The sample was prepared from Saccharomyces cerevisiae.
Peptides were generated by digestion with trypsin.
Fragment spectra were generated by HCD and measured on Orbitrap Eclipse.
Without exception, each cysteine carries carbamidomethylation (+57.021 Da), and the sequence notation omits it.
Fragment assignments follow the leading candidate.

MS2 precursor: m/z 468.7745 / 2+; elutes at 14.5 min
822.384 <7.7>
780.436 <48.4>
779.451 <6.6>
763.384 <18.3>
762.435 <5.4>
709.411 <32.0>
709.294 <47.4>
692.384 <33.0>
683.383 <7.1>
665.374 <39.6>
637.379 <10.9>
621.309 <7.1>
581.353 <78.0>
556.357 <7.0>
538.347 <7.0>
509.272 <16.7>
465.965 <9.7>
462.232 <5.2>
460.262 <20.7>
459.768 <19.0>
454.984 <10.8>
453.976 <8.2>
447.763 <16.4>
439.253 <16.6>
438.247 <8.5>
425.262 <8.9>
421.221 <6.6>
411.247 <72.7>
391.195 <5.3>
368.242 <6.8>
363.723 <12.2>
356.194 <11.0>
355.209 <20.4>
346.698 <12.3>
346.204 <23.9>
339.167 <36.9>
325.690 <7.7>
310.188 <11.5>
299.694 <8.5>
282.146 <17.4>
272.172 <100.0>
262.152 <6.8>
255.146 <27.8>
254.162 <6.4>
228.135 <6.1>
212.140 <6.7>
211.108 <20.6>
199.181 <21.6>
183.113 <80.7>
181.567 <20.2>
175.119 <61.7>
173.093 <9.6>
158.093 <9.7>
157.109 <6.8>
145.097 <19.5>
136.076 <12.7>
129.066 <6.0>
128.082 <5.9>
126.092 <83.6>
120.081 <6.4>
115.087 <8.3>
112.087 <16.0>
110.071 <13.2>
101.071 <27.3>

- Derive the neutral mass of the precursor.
  Evaluating 2 × (m/z − 1.00728) gives 935.534 Da.

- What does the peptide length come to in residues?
  The peptide has 7 residues.

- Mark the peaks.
  101.071 imm Q
112.087 imm R-NH3
126.092 imm K(ac)-NH3
157.109 y(1)-H2O
158.093 y(1)-NH3
175.119 y(1)
183.113 a(2)
211.108 b(2)
228.135 int(VQ)
254.162 y(2)-H2O
255.146 y(2)-NH3
272.172 y(2)
299.694 y(4) 2+
339.167 b(3)
355.209 y(5)-NH3 2+
363.723 y(5) 2+
411.247 y(3)-NH3
459.768 p-H2O 2+
460.262 p-NH3 2+
509.272 b(4)
581.353 y(4)-NH3
637.379 a(5)
665.374 b(5)
709.411 y(5)-NH3
762.435 b(6)

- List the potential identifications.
  #1 [-17.0265]-QVQK[+42.0106]RPR, confident, 99%

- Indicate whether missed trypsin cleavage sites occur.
  Zero missed sites.

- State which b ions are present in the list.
  b2, b3, b4, b5 and b6.

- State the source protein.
  Small ribosomal subunit protein eS7A (RPS7A, P26786), residues 108 to 114 (not unique: other genes encoding it, 1).

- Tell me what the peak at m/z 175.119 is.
  You are looking at y(1) at m/z 175.119, which corresponds to the last residue (R), charge 1+.